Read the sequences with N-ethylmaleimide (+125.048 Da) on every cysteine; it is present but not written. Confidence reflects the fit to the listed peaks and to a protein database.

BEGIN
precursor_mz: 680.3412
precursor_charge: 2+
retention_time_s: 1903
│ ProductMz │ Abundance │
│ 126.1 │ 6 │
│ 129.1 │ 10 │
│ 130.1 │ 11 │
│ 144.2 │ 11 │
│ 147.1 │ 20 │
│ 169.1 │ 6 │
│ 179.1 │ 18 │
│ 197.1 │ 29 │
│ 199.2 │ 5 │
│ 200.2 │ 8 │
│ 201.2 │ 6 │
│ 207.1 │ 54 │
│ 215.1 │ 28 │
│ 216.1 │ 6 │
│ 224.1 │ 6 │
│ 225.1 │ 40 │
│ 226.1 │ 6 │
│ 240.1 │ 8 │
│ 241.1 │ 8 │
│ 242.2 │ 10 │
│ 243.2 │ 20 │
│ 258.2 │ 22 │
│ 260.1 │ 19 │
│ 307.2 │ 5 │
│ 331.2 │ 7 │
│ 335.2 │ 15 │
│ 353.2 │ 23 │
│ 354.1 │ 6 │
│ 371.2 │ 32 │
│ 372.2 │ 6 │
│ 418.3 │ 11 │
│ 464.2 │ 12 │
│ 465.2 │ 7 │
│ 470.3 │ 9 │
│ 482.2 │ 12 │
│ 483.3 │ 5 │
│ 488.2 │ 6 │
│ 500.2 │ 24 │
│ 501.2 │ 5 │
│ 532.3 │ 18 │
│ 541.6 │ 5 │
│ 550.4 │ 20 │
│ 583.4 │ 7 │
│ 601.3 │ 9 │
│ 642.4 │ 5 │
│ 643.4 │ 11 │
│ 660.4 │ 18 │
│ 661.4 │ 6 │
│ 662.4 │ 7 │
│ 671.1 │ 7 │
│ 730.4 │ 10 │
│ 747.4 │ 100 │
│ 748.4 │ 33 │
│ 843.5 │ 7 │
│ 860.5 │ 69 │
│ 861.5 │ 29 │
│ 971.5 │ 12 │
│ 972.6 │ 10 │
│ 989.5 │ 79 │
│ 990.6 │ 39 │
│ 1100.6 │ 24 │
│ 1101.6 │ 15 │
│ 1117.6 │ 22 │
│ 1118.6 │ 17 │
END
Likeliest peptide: (+42.01)-EAQELSQNSAIK (prob. 25%) or other (prob. 75%)
Observed mass: 1358.668 Da
What each peak is: 129.1 (y(1)-H2O), 130.1 (y(1)-NH3), 144.2 (a(1)), 147.1 (y(1)), 215.1 (a(2)), 225.1 (b(2)-H2O), 242.2 (y(2)-H2O), 243.2 (b(2) or y(2)-NH3), 260.1 (y(2)), 331.2 (y(3)), 353.2 (b(3)-H2O), 371.2 (b(3)), 372.2 (b(3) isotope), 418.3 (y(4)), 482.2 (b(4)-H2O), 500.2 (b(4)), 501.2 (b(4) isotope), 532.3 (y(5)), 550.4 (y(10)-H2O++), 642.4 (y(6)-H2O), 643.4 (y(6)-NH3), 660.4 (y(6)), 661.4 (y(6) isotope), 730.4 (y(7)-NH3), 747.4 (y(7)), 748.4 (y(7) isotope), 843.5 (y(8)-NH3), 860.5 (y(8)), 861.5 (y(8) isotope), 971.5 (y(9)-H2O), 989.5 (y(9)), 990.6 (y(9) isotope), 1100.6 (b(10) or y(10)-NH3), 1117.6 (y(10)), 1118.6 (y(10) isotope)

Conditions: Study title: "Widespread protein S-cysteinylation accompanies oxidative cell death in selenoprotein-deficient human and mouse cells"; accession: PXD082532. The study's record names Homo sapiens and Mus musculus. The sample: extract: in-gel tryptic digest. The peptides come from proteins digested with trypsin. Run on Orbitrap Fusion Lumos, fragmented with HCD. Fragment tolerance: 0.5 m/z.